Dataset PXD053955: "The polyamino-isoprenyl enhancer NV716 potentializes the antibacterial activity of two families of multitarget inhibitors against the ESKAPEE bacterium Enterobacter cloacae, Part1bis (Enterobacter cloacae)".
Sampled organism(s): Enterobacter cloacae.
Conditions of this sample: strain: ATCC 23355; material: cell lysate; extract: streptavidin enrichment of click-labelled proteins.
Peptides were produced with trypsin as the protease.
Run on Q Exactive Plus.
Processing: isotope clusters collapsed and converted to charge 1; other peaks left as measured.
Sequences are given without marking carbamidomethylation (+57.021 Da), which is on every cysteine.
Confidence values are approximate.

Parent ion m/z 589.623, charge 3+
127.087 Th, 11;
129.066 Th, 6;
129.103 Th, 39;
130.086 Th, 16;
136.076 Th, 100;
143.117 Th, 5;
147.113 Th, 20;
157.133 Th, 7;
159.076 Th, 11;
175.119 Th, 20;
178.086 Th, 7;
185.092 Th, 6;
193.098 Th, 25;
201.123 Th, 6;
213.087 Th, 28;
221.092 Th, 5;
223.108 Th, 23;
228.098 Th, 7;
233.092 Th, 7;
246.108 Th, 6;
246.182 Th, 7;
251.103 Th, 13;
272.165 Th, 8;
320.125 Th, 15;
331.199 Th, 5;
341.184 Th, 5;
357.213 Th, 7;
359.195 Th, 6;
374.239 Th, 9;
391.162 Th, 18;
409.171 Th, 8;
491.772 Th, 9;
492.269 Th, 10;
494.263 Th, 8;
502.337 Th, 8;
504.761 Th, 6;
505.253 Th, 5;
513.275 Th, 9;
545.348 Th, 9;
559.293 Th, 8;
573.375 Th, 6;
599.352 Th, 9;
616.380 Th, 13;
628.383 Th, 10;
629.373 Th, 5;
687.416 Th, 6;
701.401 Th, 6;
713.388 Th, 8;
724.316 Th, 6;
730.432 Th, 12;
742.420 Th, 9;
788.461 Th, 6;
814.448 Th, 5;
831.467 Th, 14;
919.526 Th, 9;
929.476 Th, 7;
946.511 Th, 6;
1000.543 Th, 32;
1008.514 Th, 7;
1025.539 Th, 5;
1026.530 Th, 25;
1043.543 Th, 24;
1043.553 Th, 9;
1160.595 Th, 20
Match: YSSAISDPDTNAK[Carbamyl]QVK (confidence 0.90)
Modifications: carbamylation on K13
Theoretical neutral mass: 1765.8483 Da
Matched intensity: 65%
Cleavages seen: 11 of 15
Neutral mass: 1765.847 Da
Annotated peaks:
mz,ion
147.113,y1
246.182,y2
374.239,y3
545.348,y4
616.380,y5
730.432,y6
831.467,y7
946.511,y8
1043.543,y9
251.103,b2
409.171,b4
724.316,b7
129.103,y1-H2O
130.086,y1-NH3
357.213,y3-NH3
599.352,y5-NH3
713.388,y6-NH3
814.448,y7-NH3
929.476,y8-NH3
1025.539,y9-H2O
1026.530,y9-NH3
513.275,y9-H2O(2+)
233.092,b2-H2O
320.125,b3-H2O
391.162,b4-H2O
223.108,a2
159.076,int. SA
185.092,int. DP-CO
201.123,int. IS
213.087,int. DP
228.098,int. SSA-H2O
246.108,int. SSA
272.165,int. SAI
359.195,int. SSAI
136.076,Y immonium